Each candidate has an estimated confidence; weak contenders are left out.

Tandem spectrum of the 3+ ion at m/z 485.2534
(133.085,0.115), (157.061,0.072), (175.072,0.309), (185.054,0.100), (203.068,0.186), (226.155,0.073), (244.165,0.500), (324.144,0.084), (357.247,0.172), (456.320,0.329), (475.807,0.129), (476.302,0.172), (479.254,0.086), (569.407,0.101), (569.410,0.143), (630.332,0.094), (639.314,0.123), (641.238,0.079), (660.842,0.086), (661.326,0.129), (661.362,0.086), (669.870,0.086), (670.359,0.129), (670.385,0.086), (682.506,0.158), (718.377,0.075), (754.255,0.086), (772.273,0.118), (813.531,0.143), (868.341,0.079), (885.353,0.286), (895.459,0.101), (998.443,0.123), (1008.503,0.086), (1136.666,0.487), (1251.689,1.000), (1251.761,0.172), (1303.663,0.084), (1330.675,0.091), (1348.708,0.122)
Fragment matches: 175.072 = a2, 185.054 = b2-H2O, 203.068 = b2, 226.155 = y2-H2O, 244.165 = y2, 324.144 = int WH, 357.247 = y3, 456.320 = y4, 479.254 = precursor-H2O+++, 569.407 = y5, 641.238 = b5, 661.362 = y11-NH3++, 669.870 = y11++, 754.255 = b6-H2O, 772.273 = b6, 813.531 = y7, 885.353 = b7, 998.443 = b8, 1136.666 = y9, 1251.689 = y10
Likeliest peptide: DSDWHMLIVLPK - 99%
Modified residues: none | Calculated mass: 1452.7435 Da | Mass error: -3.5 ppm | Matched intensity: 66% | Bonds covered: 9 of 11 | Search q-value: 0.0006 | From protein: Serpin domain-containing protein (T265_11935, A0A074YX56) | Protein positions: 231-242 | Protein's organism: Opisthorchis viverrini

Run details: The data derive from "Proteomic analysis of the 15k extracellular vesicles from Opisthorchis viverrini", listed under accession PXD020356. Sample species: Opisthorchis viverrini. 15k EVs trypsin-shaved for surface peptides; sonicated to release cargo; pellet solubilised in Triton X-100/SDS for membrane proteins; SDS-PAGE in-gel digestion; Zip-Tip desalting; nanoLC C18 3-40% acetonitrile gradient; TripleTOF 6600 positive-mode IDA. Experimental condition: material: extracellular vesicles pelleting at 15,000 g (microvesicles); extract: EV cargo (luminal) proteins. The protease used was trypsin. Measurements were performed with TripleTOF 6600 as the instrument.